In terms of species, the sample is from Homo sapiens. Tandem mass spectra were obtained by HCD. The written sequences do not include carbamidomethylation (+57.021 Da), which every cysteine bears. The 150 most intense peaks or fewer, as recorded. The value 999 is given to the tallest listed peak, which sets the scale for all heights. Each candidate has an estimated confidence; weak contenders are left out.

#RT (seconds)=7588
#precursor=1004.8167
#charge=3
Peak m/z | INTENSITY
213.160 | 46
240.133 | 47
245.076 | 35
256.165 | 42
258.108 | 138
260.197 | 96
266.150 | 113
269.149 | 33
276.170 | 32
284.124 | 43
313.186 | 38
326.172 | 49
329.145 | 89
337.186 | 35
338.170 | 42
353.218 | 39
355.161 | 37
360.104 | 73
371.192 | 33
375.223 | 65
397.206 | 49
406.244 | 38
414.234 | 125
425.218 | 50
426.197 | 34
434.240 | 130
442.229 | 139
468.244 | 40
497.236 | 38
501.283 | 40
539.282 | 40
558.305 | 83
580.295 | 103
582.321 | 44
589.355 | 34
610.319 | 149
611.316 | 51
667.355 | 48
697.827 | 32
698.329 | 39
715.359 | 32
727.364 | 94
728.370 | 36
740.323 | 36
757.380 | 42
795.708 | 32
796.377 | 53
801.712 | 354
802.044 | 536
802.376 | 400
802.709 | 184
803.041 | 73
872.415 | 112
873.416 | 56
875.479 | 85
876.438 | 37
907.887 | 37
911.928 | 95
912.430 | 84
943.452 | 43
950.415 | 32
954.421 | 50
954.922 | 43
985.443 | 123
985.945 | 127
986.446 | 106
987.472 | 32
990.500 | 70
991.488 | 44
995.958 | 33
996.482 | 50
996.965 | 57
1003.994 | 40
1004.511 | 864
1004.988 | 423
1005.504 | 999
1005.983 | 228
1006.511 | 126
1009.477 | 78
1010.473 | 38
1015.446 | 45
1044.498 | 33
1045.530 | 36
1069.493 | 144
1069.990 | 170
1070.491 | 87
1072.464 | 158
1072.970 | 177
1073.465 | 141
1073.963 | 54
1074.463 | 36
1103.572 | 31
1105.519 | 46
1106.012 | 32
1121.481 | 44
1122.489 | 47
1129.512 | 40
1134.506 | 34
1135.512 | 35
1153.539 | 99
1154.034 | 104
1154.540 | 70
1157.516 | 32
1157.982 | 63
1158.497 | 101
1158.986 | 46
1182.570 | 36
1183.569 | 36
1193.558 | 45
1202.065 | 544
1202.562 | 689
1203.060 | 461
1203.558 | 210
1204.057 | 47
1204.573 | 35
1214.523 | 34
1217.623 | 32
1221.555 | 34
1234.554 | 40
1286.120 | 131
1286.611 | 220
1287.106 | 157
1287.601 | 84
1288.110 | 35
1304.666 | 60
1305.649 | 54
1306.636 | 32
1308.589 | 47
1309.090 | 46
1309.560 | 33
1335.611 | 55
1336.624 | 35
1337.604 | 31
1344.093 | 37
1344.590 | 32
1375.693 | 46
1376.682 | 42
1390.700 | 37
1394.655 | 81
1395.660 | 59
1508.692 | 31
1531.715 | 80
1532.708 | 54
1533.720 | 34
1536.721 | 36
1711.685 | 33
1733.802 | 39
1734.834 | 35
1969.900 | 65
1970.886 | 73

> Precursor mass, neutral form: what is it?
Multiplying (m/z − 1.00728) by 3 gives a neutral mass of 3011.428 Da.

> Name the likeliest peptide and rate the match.
ALAGEPAPPAPAPPEDHPDEEMGFTIDIK (very strong)

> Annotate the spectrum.
240.133 = int. APA, 256.165 = b3, 258.108 = int. AGE, 260.197 = y2, 266.150 = int. PAP, 284.124 = int. GEP, 313.186 = b4, 337.186 = int. APPA, 355.161 = int. AGEP, 371.192 = int. LAGE, 375.223 = y3, 414.234 = a5, 434.240 = int. PAPPA, 442.229 = b5, 539.282 = b6, 582.321 = a7, 589.355 = y5, 610.319 = b7, 697.827 = y12++, 698.329 = y12++ 13C, 985.443 = y17++, 985.945 = y17++ 13C, 986.446 = y17++ 13C2, 1069.493 = y19++, 1069.990 = y19++ 13C, 1070.491 = y19++ 13C2, 1153.539 = y21++, 1154.034 = y21++ 13C, 1154.540 = y21++ 13C2, 1182.570 = y10, 1183.569 = y10 13C, 1202.065 = y22++, 1202.562 = y22++ 13C, 1203.060 = y22++ 13C2, 1203.558 = y22++ 13C3, 1286.120 = y24++, 1286.611 = y24++ 13C, 1287.106 = y24++ 13C2, 1287.601 = y24++ 13C3, 1394.655 = y12, 1395.660 = y12 13C, 1531.715 = y13, 1532.708 = y13 13C, 1533.720 = y13 13C2, 1969.900 = y17